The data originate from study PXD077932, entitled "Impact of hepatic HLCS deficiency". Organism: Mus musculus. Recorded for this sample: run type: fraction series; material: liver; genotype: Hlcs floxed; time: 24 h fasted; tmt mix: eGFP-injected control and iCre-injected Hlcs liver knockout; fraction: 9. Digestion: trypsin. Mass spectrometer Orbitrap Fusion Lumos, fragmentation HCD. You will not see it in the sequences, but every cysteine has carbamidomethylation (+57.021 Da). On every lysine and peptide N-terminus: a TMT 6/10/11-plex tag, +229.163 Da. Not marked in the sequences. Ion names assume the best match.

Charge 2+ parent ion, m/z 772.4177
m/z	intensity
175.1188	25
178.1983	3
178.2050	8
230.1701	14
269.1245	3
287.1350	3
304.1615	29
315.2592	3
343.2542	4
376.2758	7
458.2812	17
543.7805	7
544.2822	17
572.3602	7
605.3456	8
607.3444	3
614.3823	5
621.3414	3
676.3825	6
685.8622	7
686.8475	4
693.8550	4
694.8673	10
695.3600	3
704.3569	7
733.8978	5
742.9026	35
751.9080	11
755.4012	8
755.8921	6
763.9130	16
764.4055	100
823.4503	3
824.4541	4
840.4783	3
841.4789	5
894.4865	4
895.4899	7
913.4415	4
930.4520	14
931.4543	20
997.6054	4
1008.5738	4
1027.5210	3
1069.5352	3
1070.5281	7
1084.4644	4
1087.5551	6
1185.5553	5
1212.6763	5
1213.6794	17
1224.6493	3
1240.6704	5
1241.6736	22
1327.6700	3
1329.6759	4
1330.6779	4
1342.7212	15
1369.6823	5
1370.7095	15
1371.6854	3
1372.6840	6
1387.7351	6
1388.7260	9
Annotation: [(175.12, "y1+"), (304.16, "y2+"), (704.36, "y6+"), (930.45, "y8+"), (543.78, "y9++"), (343.25, "b1+"), (458.28, "b2+"), (614.38, "b3+"), (840.48, "b5+"), (1240.67, "b9+"), (287.14, "y2-NH3+"), (1069.54, "y9-NH3+"), (823.45, "b5-NH3+"), (894.49, "b6-NH3+"), (315.26, "a1+"), (1212.68, "a9+"), (230.17, "whole tag")]
Ranked matches: {"IDRPEAISEER": "99%"}
Modifications: only the fixed ones
Formula: C62[13C]4H111N18[15N]O23
Theoretical neutral mass: 1542.8205 Da
Error: +0.2 ppm
Intensity explained: 25%
Cleavages seen: 6 of 10
Source protein: Small COPII coat GTPase SAR1B (Sar1b, Q9CQC9)
Species: Mus musculus
Residues the ladder does not order: P4-E5, A6-E9